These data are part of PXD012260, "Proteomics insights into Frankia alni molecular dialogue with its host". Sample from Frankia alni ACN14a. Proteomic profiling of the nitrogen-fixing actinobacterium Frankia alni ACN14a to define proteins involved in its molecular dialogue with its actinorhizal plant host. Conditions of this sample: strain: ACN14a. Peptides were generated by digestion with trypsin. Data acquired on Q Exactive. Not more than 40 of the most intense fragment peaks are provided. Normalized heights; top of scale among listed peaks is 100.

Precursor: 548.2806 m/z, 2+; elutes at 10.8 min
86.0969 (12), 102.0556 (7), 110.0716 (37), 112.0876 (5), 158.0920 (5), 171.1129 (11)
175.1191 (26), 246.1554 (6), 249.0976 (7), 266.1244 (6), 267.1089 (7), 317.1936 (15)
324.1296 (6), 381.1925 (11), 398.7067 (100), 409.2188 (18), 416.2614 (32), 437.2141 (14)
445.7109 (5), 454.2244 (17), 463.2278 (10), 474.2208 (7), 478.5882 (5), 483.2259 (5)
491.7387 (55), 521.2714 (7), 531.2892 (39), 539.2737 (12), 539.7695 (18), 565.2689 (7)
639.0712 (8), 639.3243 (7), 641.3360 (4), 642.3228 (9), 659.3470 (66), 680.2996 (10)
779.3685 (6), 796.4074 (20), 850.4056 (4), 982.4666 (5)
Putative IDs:
- LGEHQDVAAR [0.99]
Modifications: none
Bonds covered: 9 of 9
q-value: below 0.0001
Protein: Acyl-CoA transferases/carnitine dehydratase (FRAAL4675, Q0RGR9)
Observed mass: 1094.547 Da
Peak assignments: 398.7067 = y7 2+, 659.3470 = y6, 491.7387 = y9 2+, 531.2892 = y5, 110.0716 = immonium H, 416.2614 = y4, 175.1191 = y1, 796.4074 = y7, 539.7695 = precursor-NH3 2+, 409.2188 = a4, 454.2244 = y8-H2O 2+, 317.1936 = y3, 437.2141 = b4, 539.2737 = precursor-H2O 2+, 86.0969 = immonium L/I, 171.1129 = b2, 680.2996 = b6, 463.2278 = y8 2+, 642.3228 = y6-NH3, 102.0556 = immonium E, 249.0976 = internal EH-H2O, 267.1089 = internal EH, 565.2689 = b5, 266.1244 = internal HQ, 779.3685 = b7, 246.1554 = y2, 324.1296 = internal GEH, 483.2259 = y9-NH3 2+, 158.0920 = y1-NH3, 112.0876 = immonium R-NH3, 982.4666 = y9, 641.3360 = y6-H2O, 850.4056 = b8